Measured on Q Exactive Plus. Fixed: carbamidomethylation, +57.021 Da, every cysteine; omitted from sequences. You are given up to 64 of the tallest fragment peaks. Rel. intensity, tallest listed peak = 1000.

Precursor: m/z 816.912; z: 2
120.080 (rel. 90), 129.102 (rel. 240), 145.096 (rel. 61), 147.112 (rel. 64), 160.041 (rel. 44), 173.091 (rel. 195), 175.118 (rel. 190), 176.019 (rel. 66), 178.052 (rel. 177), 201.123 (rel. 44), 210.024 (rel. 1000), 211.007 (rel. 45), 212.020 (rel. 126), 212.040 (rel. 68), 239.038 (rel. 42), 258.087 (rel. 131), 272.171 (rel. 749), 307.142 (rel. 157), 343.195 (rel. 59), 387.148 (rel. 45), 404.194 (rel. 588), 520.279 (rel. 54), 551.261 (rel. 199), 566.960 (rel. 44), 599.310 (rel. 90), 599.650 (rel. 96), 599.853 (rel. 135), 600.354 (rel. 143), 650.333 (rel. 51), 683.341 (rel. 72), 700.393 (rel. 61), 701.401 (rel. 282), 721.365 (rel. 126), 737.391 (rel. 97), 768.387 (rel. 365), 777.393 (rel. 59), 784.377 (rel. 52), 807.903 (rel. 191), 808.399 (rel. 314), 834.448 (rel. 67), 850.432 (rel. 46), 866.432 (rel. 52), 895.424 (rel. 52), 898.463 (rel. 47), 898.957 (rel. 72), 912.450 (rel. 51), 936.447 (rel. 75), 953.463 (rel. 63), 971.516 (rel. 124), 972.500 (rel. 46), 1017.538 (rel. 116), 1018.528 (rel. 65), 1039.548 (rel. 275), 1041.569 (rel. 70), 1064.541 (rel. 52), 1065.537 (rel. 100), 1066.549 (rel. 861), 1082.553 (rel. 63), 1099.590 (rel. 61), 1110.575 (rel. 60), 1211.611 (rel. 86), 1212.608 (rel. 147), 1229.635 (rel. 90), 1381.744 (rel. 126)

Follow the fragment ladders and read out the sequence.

Precursor m/z = 816.912, charge = 2+, neutral mass = 1631.809 Da.

For the y series, read from the C-terminus and start from water plus a proton (19.018):
y1 147.112: +128.094 = K
y2 307.142: +160.030 = C(+57.02)
y3 404.194: +97.052 = P
y4 551.261: +147.067 = F
y5 650.333: +99.072 = V
y6 721.365: +71.032 = A
y7 834.448: +113.083 = L/I
y8 971.516: +137.068 = H
Delta (MH+ - last y): 661.30 = an unresolved gap

From a start of one proton (1.007), the b ions read from the N-terminal end:
b(n) 387.148: +386.141 = an unresolved gap
b(n) 912.450: +525.302 = an unresolved gap
b(n) 1082.553: +170.103 = possibly A + V, or G + L/I

From b 387.148, y 971.516 and the neutral mass: 275.16 = possibly F + K

From these steps alone: [386.141][275.16]HLAVFPCK. Any L could be I.

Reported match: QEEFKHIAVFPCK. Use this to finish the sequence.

The gap of 386.141 is QEE, calculated 386.144.
The gap of 275.16 is FK, calculated 275.163.
Its calculated mass is 1631.813 Da, and the precursor gives 1631.809.

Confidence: very strong, 99%
Fragment ions:
- y1 +K, 147.11
- y2 +C, 307.14
- y3 +P, 404.19
- y4 +F, 551.26
- y5 +V, 650.33
- y6 +A, 721.37
- y7 +I, 834.45
- y8 +H, 971.52
- b3 +QEE, 387.15
- b7, 912.45
- b9 +AV, 1082.55
- y1-H2O, 129.10
- b7-NH3, 895.42
- b9-H2O, 1064.54
- b9-NH3, 1065.54
- b10-H2O, 1211.61
- b10-NH3, 1212.61
- p-H2O^2, 807.90
- p-NH3^2, 808.40
- imm F, 120.08